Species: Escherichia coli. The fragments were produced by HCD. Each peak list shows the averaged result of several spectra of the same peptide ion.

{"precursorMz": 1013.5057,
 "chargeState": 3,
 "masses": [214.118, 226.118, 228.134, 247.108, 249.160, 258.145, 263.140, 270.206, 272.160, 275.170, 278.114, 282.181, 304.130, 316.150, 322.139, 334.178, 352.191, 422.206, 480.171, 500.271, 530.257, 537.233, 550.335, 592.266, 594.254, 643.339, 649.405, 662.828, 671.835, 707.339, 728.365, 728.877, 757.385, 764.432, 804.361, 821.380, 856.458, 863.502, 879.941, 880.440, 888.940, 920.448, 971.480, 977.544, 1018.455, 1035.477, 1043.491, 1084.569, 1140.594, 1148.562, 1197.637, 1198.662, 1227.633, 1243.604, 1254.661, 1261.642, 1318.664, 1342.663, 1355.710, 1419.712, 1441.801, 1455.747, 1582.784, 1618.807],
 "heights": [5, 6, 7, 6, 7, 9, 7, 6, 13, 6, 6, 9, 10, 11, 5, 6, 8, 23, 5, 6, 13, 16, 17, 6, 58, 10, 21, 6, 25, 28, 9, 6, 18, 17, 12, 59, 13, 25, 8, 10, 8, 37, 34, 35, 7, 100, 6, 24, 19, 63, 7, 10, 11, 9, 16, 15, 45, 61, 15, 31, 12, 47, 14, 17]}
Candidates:
1) VSLIHVDVN(deam)YSDLYTGLIDVNLGDM(ox)QK | 0.99
Modifications: deamidation on N9 and oxidation on M25
Formula: C134H212N32O46S
Explained intensity: 69%
Bond coverage: 17 of 26
Organism: Escherichia coli
Residues whose order the peaks leave open: V1-H5, N9-L13, Q26-K27
Peaks accounted for: 214.118: internal VN; 228.134: internal NL; 258.145: y2-NH3; 272.160: internal TGL; 275.170: y2; 282.181: b3-H2O; 304.130: internal YTG-H2O; 316.150: internal SDL; 322.139: internal YTG; 422.206: y3; 530.257: y5-CH4SO; 537.233: y4; 550.335: b5; 594.254: y5; 643.339: y6-CH4SO; 649.405: b6; 707.339: y6; 757.385: y7-CH4SO; 764.432: b7; 804.361: y7-NH3; 821.380: y7; 856.458: y8-CH4SO; 863.502: b8; 920.448: y8; 971.480: y9-CH4SO; 1018.455: y9-NH3; 1035.477: y9; 1084.569: y10-CH4SO; 1148.562: y10; 1197.637: y11-CH4SO; 1254.661: y12-CH4SO; 1261.642: y11; 1318.664: y12; 1355.710: y13-CH4SO; 1419.712: y13; 1582.784: y14